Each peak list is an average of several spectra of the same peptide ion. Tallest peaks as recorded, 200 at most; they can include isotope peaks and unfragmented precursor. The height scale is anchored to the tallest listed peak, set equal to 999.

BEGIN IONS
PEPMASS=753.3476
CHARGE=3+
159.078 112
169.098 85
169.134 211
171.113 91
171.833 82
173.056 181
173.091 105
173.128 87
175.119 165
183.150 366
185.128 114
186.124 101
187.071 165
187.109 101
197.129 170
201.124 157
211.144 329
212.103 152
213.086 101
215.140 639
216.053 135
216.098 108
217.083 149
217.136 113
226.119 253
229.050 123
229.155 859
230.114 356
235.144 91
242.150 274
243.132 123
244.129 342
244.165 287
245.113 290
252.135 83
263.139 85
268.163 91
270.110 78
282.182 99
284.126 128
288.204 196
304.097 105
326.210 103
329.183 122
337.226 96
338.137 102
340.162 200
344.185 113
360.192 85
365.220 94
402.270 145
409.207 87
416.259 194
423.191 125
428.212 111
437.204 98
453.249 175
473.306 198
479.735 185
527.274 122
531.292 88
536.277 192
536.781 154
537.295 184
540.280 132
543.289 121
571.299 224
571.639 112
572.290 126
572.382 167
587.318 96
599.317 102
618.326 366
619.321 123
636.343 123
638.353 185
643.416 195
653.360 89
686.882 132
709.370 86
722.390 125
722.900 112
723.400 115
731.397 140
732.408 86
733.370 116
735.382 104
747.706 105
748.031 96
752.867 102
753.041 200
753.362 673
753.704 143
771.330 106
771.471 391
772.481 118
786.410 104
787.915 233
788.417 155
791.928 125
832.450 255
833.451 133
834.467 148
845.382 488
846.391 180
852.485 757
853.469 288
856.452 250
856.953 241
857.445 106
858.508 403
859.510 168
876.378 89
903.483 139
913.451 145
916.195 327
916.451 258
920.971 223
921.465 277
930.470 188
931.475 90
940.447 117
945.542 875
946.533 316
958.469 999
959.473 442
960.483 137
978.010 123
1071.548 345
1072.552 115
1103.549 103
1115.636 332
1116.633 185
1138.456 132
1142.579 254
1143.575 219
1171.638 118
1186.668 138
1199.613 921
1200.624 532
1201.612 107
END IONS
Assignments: 175.119 -> y1 +R, 416.259 -> y4 +GLA, 531.292 -> y5 +D, 618.326 -> y6 +S, 731.397 -> y7 +I, 832.450 -> y8 +T, 903.483 -> y9 +A, 1103.549 -> y11 +EA, 242.150 -> b2 +IQ, 543.289 -> y11-H2O(2+), 1142.579 -> y12-H2O, 572.290 -> y12-NH3(2+), 787.915 -> y16-H2O(2+), 1138.456 -> b11-NH3, 619.321 -> y6+i, 732.408 -> y7+i, 788.417 -> y16-H2O(2+)+i, 833.451 -> y8+i, 1143.575 -> y12-H2O+i
Top hit: IQM[+15.9949]ACCLM[+15.9949]ATGEAATISDGLAR
Match confidence: 0.90
Runners-up: none
Calculated mass: 2257.0211 Da
Matched intensity: 12%
Cleavages seen: 9 of 21
Residues whose order the peaks leave open: I1-Q2, M3-G11, E12-A13, G19-A21

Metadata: Sample organism: Escherichia coli. Fragmentation by HCD.